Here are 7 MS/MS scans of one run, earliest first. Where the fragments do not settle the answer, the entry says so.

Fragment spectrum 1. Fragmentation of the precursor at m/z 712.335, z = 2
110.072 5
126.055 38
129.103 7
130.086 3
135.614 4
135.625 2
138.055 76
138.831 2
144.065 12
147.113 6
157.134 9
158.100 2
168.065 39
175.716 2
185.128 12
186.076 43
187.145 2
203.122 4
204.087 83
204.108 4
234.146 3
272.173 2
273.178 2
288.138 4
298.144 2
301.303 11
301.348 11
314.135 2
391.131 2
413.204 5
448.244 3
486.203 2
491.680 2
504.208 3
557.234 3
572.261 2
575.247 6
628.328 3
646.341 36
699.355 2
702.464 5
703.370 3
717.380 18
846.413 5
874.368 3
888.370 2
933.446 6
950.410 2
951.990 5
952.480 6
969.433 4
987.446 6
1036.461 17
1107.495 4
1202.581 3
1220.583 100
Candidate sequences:
  LACSEAPTDVSK plus O-linked sugar of composition HexNAc1 (+203.079 Da), site not determined (90%)
Marked peaks: 147.113 (y1) | 234.146 (y2) | 448.244 (y4) | 646.341 (y6) | 717.380 (y7) | 846.413 (y8) | 933.446 (y9) | 1036.461 (y10) | 1107.495 (y11) | 185.128 (b2) | 288.138 (b3) | 504.208 (b5) | 575.247 (b6) | 888.370 (b9) | 987.446 (b10) | 129.103 (y1-H2O) | 130.086 (y1-NH3) | 628.328 (y6-H2O) | 699.355 (y7-H2O) | 486.203 (b5-H2O) | 557.234 (b6-H2O) | 969.433 (b10-H2O) | 157.134 (a2) | 138.055 (HexNAc fragment) | 144.065 (HexNAc fragment) | 168.065 (HexNAc-2H2O) | 186.076 (HexNAc-H2O) | 204.087 (HexNAc) | 1220.583 (Y0) | 314.135 (PTD internal) | 391.131 (ACSE internal) | 413.204 (PTDV internal)

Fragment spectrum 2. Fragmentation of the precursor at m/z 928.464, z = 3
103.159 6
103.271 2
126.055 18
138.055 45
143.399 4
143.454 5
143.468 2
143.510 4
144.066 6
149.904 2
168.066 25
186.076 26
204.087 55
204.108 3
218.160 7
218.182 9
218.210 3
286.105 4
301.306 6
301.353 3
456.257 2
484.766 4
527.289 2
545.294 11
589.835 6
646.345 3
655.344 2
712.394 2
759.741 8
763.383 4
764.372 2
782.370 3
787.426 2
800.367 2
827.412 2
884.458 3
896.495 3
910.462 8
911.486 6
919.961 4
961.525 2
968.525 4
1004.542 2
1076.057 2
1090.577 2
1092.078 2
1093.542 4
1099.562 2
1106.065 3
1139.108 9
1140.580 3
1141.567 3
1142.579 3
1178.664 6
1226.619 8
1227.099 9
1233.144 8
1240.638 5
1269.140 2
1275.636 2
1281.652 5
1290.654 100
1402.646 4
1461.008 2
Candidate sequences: unassigned

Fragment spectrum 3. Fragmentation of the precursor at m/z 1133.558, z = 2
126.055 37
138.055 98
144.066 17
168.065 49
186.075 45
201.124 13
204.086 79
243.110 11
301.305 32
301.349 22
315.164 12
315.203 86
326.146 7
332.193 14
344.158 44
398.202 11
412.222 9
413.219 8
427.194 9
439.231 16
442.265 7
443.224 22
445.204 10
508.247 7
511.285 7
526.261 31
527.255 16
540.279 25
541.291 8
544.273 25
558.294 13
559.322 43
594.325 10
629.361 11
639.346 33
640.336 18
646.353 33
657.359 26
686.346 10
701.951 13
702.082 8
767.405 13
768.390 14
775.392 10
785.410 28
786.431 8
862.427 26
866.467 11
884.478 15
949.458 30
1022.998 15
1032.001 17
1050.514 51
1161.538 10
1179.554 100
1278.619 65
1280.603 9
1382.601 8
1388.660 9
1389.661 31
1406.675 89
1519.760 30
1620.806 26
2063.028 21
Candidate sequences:
  VTGGQTIQVETSSESPFPAK + O-linked sugar of composition HexNAc1 (+203.079 Da) (site open) (90%)
Marked peaks: 315.203 (y3) | 559.322 (y5) | 646.353 (y6) | 775.392 (y7) | 862.427 (y8) | 949.458 (y9) | 1050.514 (y10) | 1179.554 (y11) | 1278.619 (y12) | 1406.675 (y13) | 1519.760 (y14) | 1620.806 (y15) | 201.124 (b2) | 315.164 (b4) | 443.224 (b5) | 544.273 (b6) | 657.359 (b7) | 785.410 (b8) | 884.478 (b9) | 1161.538 (y11-H2O) | 1388.660 (y13-H2O) | 1389.661 (y13-NH3) | 526.261 (b6-H2O) | 639.346 (b7-H2O) | 640.336 (b7-NH3) | 767.405 (b8-H2O) | 768.390 (b8-NH3) | 866.467 (b9-H2O) | 629.361 (a7) | 138.055 (HexNAc fragment) | 144.066 (HexNAc fragment) | 168.065 (HexNAc-2H2O) | 186.075 (HexNAc-H2O) | 204.086 (HexNAc) | 1032.001 (Y0++) | 2063.028 (Y0) | 243.110 (GGQ internal) | 344.158 (TGGQ internal) | 413.219 (PFPA internal) | 442.265 (TIQV internal)

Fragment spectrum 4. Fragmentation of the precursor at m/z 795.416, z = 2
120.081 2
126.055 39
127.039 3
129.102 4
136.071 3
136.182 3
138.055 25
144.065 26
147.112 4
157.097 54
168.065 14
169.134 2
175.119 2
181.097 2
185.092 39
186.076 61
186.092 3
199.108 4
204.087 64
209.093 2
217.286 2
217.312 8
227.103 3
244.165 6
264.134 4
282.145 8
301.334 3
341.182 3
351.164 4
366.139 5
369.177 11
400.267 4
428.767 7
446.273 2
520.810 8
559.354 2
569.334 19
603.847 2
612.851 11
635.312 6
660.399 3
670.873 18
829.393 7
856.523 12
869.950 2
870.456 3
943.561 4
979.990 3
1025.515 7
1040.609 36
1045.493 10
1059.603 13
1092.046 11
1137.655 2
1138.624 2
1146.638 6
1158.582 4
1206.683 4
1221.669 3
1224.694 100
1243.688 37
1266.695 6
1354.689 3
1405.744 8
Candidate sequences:
  SPPSPVTLSIAR, carrying O-linked sugar of composition HexNAc1Hex1 (+365.132 Da) at an undetermined site (90%)
Marked peaks: 175.119 (y1) | 446.273 (y4) | 559.354 (y5) | 660.399 (y6) | 856.523 (y8) | 428.767 (y8++) | 943.561 (y9) | 1040.609 (y10) | 520.810 (y10++) | 1137.655 (y11) | 569.334 (y11++) | 185.092 (b2) | 282.145 (b3) | 369.177 (b4) | 264.134 (b3-H2O) | 351.164 (b4-H2O) | 157.097 (a2) | 341.182 (a4) | 138.055 (HexNAc fragment) | 144.065 (HexNAc fragment) | 168.065 (HexNAc-2H2O) | 186.076 (HexNAc-H2O) | 204.087 (HexNAc) | 366.139 (HexHexNAc) | 612.851 (Y0++) | 1224.694 (Y0)

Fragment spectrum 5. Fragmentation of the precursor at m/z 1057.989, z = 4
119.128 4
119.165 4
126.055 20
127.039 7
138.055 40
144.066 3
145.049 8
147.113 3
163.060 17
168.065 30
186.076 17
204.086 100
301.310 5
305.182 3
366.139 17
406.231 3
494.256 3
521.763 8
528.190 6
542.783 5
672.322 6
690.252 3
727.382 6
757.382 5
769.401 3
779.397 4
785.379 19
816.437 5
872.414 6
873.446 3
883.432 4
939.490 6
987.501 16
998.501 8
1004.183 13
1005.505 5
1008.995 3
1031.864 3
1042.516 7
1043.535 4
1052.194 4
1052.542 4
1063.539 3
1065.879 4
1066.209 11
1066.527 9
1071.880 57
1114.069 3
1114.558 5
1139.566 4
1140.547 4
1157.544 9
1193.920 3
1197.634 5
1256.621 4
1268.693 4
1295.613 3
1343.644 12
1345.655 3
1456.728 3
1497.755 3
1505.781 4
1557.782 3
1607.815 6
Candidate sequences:
  GFVRDLQGNPIAN(+1216.42)ATISVDGIDHDVTSAK via the M+2 peak (90%)
Marked peaks: 147.113 (y1) | 305.182 (y3) | 406.231 (y4) | 757.382 (y7) | 872.414 (y8) | 1042.516 (y10) | 521.763 (y10++) | 1157.544 (y11) | 1256.621 (y12) | 1343.644 (y13) | 672.322 (y13++) | 1456.728 (y14) | 1557.782 (y15) | 779.397 (y15++) | 816.437 (b7) | 987.501 (b9) | 494.256 (b9++) | 542.783 (b10++) | 1197.634 (b11) | 1268.693 (b12) | 727.382 (b14++) | 769.401 (b15-NH3++) | 138.055 (HexNAc fragment) | 144.066 (HexNAc fragment) | 168.065 (HexNAc-2H2O) | 186.076 (HexNAc-H2O) | 204.086 (HexNAc) | 366.139 (HexHexNAc) | 528.190 (Hex2HexNAc) | 1004.183 (Y0+++) | 1071.880 (Y1+++) | 1139.566 (Y2+++) | 1505.781 (Y0++)

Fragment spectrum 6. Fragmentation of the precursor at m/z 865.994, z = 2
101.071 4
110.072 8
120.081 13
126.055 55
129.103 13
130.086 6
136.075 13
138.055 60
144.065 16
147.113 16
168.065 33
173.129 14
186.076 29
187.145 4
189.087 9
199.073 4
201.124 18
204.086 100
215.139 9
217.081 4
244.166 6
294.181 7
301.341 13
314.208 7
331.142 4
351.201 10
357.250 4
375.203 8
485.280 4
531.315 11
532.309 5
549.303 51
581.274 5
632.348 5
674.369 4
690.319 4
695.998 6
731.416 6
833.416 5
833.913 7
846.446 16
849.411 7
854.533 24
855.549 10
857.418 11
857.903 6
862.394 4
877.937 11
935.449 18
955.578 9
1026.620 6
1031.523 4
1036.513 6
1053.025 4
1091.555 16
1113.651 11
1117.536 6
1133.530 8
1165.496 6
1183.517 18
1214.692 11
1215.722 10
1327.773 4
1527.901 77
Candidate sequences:
  SIITSATPLISSPLK, carrying O-linked sugar of composition HexNAc1 (+203.079 Da) at an undetermined site (90%)
Marked peaks: 147.113 (y1) | 357.250 (y3) | 531.315 (y5) | 854.533 (y8) | 955.578 (y9) | 1026.620 (y10) | 1113.651 (y11) | 1214.692 (y12) | 1327.773 (y13) | 201.124 (b2) | 314.208 (b3) | 674.369 (b7) | 129.103 (y1-H2O) | 130.086 (y1-NH3) | 173.129 (a2) | 138.055 (HexNAc fragment) | 144.065 (HexNAc fragment) | 168.065 (HexNAc-2H2O) | 186.076 (HexNAc-H2O) | 204.086 (HexNAc) | 1527.901 (Y0) | 187.145 (IT-CO internal) | 189.087 (TS internal) | 215.139 (IT internal)

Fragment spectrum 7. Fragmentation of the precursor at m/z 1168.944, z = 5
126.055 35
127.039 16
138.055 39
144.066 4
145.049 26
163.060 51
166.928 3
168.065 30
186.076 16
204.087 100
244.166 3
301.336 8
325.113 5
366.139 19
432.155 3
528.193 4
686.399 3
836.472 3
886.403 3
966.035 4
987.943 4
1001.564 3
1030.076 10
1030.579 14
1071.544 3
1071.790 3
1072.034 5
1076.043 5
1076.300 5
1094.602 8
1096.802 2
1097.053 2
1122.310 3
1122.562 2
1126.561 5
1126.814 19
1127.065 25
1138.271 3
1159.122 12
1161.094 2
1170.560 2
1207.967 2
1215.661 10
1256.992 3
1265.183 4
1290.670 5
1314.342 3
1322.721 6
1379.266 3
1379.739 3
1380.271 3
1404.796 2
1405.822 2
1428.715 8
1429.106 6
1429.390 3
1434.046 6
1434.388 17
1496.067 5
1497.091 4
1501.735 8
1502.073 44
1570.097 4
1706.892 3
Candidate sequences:
  DMN(+1540.53)ATEQVHTATMLLDVLEEGAFLLADNVREPARFLAAK (90%)
Marked peaks: 686.399 (y12++) | 966.035 (y17++) | 1001.564 (y18++) | 1030.076 (y19++) | 1094.602 (y20++) | 1159.122 (y21++) | 1215.661 (y22++) | 1265.183 (y23++) | 1322.721 (y24++) | 1379.266 (y25++) | 432.155 (b4) | 886.403 (b16++) | 138.055 (HexNAc fragment) | 144.066 (HexNAc fragment) | 168.065 (HexNAc-2H2O) | 186.076 (HexNAc-H2O) | 204.087 (HexNAc) | 366.139 (HexHexNAc) | 528.193 (Hex2HexNAc) | 1126.561 (Y1++++) | 1434.046 (Y0+++) | 1501.735 (Y1+++) | 1030.579 (y19++ isotope) | 1126.814 (Y1++++ isotope) | 1127.065 (Y1++++ 2nd isotope) | 1434.388 (Y0+++ isotope)

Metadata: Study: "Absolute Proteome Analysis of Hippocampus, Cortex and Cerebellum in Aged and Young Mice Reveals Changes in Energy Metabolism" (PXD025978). Organism of origin: Mus musculus. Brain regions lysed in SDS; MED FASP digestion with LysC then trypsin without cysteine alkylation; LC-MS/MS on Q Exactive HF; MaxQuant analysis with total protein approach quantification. Sample details: strain: C57BL/10J; extract: SDS lysate, MED FASP LysC and trypsin digest. The proteins were cleaved with trypsin. Mass spectrometer Q Exactive HF, fragmentation HCD.